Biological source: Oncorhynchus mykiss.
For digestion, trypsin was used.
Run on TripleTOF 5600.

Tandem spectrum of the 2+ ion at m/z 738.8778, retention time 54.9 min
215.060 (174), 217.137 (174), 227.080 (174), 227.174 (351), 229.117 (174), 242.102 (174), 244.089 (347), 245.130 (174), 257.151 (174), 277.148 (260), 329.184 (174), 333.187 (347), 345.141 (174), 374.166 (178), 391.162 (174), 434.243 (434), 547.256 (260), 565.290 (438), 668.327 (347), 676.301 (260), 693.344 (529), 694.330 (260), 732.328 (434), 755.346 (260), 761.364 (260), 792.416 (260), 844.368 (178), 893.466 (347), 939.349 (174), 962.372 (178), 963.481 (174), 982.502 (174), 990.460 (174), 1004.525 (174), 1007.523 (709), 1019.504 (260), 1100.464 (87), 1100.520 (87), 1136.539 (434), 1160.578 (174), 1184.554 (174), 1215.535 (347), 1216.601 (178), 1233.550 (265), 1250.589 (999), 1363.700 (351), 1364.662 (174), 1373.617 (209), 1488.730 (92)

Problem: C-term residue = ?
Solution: K (lysine).

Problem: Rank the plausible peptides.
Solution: ILNENTVQMTWK (prob. 99%)

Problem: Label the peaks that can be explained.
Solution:
m/z 1250.589: y10
m/z 1007.523: y8
m/z 693.344: y5
m/z 565.290: y4
m/z 434.243: y3
m/z 1136.539: y9
m/z 227.174: b2
m/z 1363.700: y11
m/z 333.187: y2
m/z 668.327: b6-NH3
m/z 893.466: y7
m/z 1233.550: y10-NH3
m/z 792.416: y6
m/z 676.301: y5-NH3
m/z 329.184: int(TVQ)
m/z 345.141: int(ENT)
m/z 990.460: y8-NH3

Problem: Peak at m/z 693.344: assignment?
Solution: The m/z 693.344 peak is y5, meaning the last 5 residues (QMTWK), charge 1+.

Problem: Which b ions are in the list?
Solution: b2.